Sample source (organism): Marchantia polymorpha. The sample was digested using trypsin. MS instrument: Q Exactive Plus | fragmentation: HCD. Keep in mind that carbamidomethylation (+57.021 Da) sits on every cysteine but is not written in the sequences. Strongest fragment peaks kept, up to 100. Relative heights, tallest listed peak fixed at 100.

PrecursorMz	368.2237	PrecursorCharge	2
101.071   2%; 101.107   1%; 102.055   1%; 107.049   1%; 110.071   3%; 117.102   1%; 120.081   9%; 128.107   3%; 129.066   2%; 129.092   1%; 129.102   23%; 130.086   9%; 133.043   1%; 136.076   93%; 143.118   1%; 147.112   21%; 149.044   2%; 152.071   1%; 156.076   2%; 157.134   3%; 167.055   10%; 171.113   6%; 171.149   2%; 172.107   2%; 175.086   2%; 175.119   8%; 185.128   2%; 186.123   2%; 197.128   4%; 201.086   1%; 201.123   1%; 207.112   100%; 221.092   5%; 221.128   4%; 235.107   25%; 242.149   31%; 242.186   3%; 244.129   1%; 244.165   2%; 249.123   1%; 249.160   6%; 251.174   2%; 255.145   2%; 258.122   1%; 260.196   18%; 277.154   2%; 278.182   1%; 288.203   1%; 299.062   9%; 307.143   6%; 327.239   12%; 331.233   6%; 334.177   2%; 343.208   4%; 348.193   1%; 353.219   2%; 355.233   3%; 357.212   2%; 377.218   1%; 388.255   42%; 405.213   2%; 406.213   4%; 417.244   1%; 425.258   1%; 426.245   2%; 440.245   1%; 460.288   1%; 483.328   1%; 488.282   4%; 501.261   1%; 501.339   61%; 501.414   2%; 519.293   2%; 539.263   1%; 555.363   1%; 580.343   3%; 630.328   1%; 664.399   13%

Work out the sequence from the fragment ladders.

At charge 2+, a precursor m/z of 368.2237 gives a neutral mass of 734.433 Da.

y series, read from the C-terminus, starting from water plus a proton (19.018):
y1 147.112: +128.094 = K
y2 260.196: +113.084 = L/I
y3 331.233: +71.037 = A
y4 388.255: +57.022 = G
y5 501.339: +113.084 = L/I
y6 664.399: +163.060 = Y
Remaining mass between the last y ion and MH+: 71.04 = A

b series read N-terminus first; origin at a proton (1.007):
b2 235.107: +234.100 = a gap (could be A + Y, or F + S, or H + P, in either order)
b3 348.193: +113.086 = L/I
b4 405.213: +57.020 = G
The whole peptide (MH+ - H2O) lies 312.22 above the last b ion, matching maybe R + R

The match is AYIGALK (calculated mass 734.433 Da). These steps cannot tell L from I.

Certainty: almost certain, 99%
Fragment assignments: 101.071 is internal GA-28 | 101.107 is immonium K | 129.066 is internal GA | 129.102 is y1-18 | 130.086 is y1-17 | 136.076 is immonium Y | 143.118 is internal IG-28 | 147.112 is y1 | 157.134 is internal AL-28 | 171.113 is internal IG | 185.128 is internal AL | 207.112 is a2 | 235.107 is b2 | 242.149 is internal IGA | 242.186 is y2-18 | 249.160 is internal YI-28 | 251.174 is y5^2 | 260.196 is y2 | 277.154 is internal YI | 331.233 is y3 | 334.177 is internal YIG | 348.193 is b3 | 355.233 is internal IGAL | 377.218 is a4 | 388.255 is y4 | 405.213 is b4 | 501.339 is y5 | 664.399 is y6